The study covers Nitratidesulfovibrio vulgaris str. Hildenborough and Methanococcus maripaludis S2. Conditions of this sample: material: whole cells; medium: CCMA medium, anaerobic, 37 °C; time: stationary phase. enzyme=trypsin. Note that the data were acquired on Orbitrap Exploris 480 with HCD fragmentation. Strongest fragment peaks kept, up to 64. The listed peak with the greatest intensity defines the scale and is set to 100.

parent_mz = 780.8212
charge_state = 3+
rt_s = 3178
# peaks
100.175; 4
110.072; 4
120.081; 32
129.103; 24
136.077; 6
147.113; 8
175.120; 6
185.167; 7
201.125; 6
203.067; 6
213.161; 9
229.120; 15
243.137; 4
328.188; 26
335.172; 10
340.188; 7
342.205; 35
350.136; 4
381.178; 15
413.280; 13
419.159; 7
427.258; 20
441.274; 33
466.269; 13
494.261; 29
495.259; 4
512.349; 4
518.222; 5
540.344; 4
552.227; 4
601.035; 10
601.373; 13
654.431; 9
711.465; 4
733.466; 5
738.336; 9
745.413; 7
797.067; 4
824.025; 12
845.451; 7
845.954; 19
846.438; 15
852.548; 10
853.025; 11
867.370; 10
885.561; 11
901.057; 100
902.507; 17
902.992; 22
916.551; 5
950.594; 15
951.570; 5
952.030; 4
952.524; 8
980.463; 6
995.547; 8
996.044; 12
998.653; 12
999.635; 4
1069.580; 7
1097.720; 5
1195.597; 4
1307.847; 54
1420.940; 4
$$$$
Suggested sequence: IDLVVPGPELPLVLGLKEALVR [confident]
Molecular formula: C110H190N26O29
Mass error: +9.6 ppm
Protein: Phosphoribosylamine--glycine ligase (purD, Q72ET0)
Labelled peaks: 901.057 is y17^2+, 1307.847 is y12, 342.205 is b3, 441.274 is b4, 494.261 is int PGPEL, 328.188 is int DLV, 427.258 is int DLVV, 902.507 is b9-H2O, 950.594 is y18^2+, 229.120 is b2, 381.178 is int PGPE, 413.280 is a4, 998.653 is y9, 824.025 is y15^2+, 885.561 is y8, 213.161 is int LV, 654.431 is y12^2+, 185.167 is int LV-CO, 340.188 is int PEL, 201.125 is a2, 175.120 is y1, 1097.720 is y10, 540.344 is b5, 243.137 is int EL, 512.349 is a5, 1420.940 is y13